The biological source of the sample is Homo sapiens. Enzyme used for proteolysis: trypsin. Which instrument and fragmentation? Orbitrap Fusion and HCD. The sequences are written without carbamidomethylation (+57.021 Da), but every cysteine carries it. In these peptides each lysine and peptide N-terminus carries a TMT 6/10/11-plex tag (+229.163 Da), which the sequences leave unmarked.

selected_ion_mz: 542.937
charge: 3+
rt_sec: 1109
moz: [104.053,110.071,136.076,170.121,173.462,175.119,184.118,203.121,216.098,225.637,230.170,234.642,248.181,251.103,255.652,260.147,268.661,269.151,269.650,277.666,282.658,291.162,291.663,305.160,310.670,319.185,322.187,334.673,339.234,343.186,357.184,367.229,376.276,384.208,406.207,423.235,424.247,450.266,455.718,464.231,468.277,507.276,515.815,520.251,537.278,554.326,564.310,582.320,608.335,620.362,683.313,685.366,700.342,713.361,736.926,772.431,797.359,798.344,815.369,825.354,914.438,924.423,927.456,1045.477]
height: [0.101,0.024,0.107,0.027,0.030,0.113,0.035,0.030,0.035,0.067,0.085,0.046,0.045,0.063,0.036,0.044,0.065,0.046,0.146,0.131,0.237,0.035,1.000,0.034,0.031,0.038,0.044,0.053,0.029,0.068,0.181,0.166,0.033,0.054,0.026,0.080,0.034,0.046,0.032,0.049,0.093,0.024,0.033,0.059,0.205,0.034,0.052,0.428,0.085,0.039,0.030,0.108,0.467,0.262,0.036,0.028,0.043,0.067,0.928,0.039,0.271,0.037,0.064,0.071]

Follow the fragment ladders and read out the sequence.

The neutral mass is 1625.789 Da for the 3+ precursor at m/z 542.937.

y ladder from the C-terminus, baseline water + proton = 19.018:
y1 175.119: +156.101 = R
y2 322.187: +147.068 = F
y3 423.235: +101.048 = T
y4 537.278: +114.043 = N
y5 700.342: +163.064 = Y
y6 815.369: +115.027 = D
y7 914.438: +99.069 = V
y8 1045.477: +131.039 = M
Gap from the last y ion to MH+: 581.32 = an open gap

b ladder (N-terminus first), start = proton (1.007):
b1 367.229: +366.222 = H with the terminal +229.16
b2 468.277: +101.048 = T
b3 582.320: +114.043 = N
b4 713.361: +131.041 = M
b6 927.456: +214.095 = a gap consistent with D + V

Match = HTNMVDYNTFR, mass (calc.) = 1625.782 Da.

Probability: 0.99
Peak identities:
* 175.119 = y1
* 322.187 = y2
* 423.235 = y3
* 537.278 = y4
* 700.342 = y5
* 815.369 = y6
* 914.438 = y7
* 1045.477 = y8
* 367.229 = b1
* 184.118 = b1(2+)
* 468.277 = b2
* 234.642 = b2(2+)
* 582.320 = b3
* 291.663 = b3(2+)
* 713.361 = b4
* 357.184 = b4(2+)
* 927.456 = b6
* 464.231 = b6(2+)
* 305.160 = y2-NH3
* 406.207 = y3-NH3
* 520.251 = y4-NH3
* 683.313 = y5-NH3
* 797.359 = y6-H2O
* 798.344 = y6-NH3
* 450.266 = b2-H2O
* 225.637 = b2-H2O(2+)
* 564.310 = b3-H2O
* 282.658 = b3-H2O(2+)
* 455.718 = b6-NH3(2+)
* 339.234 = a1
* 554.326 = a3
* 685.366 = a4
* 216.098 = internal TN
* 104.053 = imm. M
* 110.071 = imm. H
* 136.076 = imm. Y
* 230.170 = cleaved tag